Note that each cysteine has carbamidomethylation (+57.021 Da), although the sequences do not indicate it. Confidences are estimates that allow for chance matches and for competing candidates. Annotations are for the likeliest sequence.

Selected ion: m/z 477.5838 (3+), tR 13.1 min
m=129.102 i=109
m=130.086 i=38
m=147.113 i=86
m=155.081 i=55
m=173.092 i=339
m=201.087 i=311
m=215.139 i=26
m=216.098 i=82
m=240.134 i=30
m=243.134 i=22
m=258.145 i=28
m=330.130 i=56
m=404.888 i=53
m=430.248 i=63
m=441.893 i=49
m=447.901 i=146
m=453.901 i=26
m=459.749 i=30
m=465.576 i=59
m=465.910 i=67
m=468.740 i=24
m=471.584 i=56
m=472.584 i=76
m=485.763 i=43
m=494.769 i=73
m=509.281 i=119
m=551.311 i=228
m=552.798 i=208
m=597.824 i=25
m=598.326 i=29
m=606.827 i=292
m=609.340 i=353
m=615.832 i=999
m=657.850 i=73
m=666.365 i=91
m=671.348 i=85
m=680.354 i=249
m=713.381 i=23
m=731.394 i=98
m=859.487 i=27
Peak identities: 147.113 is y1 +K, 731.394 is y6, 859.487 is y7 +K, 430.248 is y7^2, 494.769 is y8^2 +E, 551.311 is y9^2 +L, 615.832 is y10^2 +E, 680.354 is y11^2 +E, 201.087 is b2 +AE, 330.130 is b3 +E, 129.102 is y1-H2O, 130.086 is y1-NH3, 258.145 is y2-H2O, 713.381 is y6-H2O, 485.763 is y8-H2O^2, 606.827 is y10-H2O^2, 671.348 is y11-H2O^2, 173.092 is a2, 471.584 is precursor-H2O^3, 215.139 is internal-EL-CO, 243.134 is internal-EL
Likeliest peptide: AEELEKPKETEK, probability 99%
Elemental formula: C61H103N15O24
Calculated mass: 1429.7300 Da
Order not fixed by the main ion series: P7-E11

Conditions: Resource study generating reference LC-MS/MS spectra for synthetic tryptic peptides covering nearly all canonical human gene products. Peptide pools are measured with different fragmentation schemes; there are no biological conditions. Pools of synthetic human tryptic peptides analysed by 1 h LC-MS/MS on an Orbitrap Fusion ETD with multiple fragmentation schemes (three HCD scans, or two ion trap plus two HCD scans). Experimental condition: run type: standard. Frag. method: HCD. The sample consists of synthetic peptides.